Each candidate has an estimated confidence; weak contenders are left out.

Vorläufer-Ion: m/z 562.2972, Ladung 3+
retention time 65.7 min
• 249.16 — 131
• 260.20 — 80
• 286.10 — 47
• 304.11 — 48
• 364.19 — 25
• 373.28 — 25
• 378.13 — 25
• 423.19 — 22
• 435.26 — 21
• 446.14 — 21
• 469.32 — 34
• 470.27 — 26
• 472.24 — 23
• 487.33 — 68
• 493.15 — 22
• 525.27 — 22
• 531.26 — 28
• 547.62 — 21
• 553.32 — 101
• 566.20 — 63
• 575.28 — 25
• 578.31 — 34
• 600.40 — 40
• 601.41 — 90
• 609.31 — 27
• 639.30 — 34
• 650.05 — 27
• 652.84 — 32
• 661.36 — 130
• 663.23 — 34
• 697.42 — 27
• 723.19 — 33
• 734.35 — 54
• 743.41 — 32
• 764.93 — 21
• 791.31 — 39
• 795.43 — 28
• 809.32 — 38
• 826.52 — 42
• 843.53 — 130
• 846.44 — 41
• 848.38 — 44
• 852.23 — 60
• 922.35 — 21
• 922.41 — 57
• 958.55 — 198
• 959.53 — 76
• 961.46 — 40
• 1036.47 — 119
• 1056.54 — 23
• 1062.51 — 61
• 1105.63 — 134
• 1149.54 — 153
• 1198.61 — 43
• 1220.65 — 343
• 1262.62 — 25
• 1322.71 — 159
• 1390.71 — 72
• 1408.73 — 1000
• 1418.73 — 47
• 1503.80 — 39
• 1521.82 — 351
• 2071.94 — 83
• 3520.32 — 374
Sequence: YLSTDFDDKINLLK
Reliability: firm, 99%
Modified residues: none; Elemental formula: C77H121N17O25; Precursor mass error: -1.3 ppm; Share of listed intensity explained: 56%; Bonds covered: 10 of 13; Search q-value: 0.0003; Measured neutral mass: 1683.870 Da
Peak annotations:
249.16 a2
260.20 y2
286.10 int. STD-H2O
304.11 int. STD
364.19 b3
373.28 y3
472.24 int. DDKI
487.33 y4
553.32 y9++
652.84 y11-NH3++
661.36 y11++
843.53 y7
958.55 y8
1105.63 y9
1220.65 y10
1390.71 y12-H2O
1408.73 y12
1503.80 y13-H2O
1521.82 y13

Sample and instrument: Species: Adineta vaga. The digest was prepared with trypsin. The experiment used timsTOF Pro as its mass spectrometer.